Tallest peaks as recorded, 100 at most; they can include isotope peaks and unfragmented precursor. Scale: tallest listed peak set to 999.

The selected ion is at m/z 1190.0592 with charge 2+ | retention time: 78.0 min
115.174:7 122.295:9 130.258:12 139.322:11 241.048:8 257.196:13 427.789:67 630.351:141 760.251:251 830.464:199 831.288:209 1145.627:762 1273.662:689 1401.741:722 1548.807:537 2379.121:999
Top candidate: [-17.0265]-QGMSDEEAFKQSVESITGPISR, 90%
PTMs: cyclisation to pyroglutamate on the N-terminus | Formula: C100H159N27O38S | Calculated mass: 2378.1060 Da | Bonds covered: 7 of 21 | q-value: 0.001 | From protein: Acetohydroxy-acid reductoisomerase (CHLRE_10g434750v5, A8IAT4) | Location: 297-318 | Species: Chlamydomonas reinhardtii | Observed mass: 2378.104 Da
Fragment ions: {"630.351": "y6", "760.251": "b7", "830.464": "y8", "831.288": "b8", "1145.627": "y11", "1273.662": "y12", "1401.741": "y13", "1548.807": "y14", "2379.121": "precursor"}

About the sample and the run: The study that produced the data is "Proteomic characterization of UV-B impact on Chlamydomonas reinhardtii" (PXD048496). This sample is of Chlamydomonas reinhardtii origin. Conditions of this sample: material: cells, membrane-enriched pellet; treatment: UV-B; time: 16 h; medium: High Salt Medium. The protease used was trypsin. Source instrument: Q Exactive HF.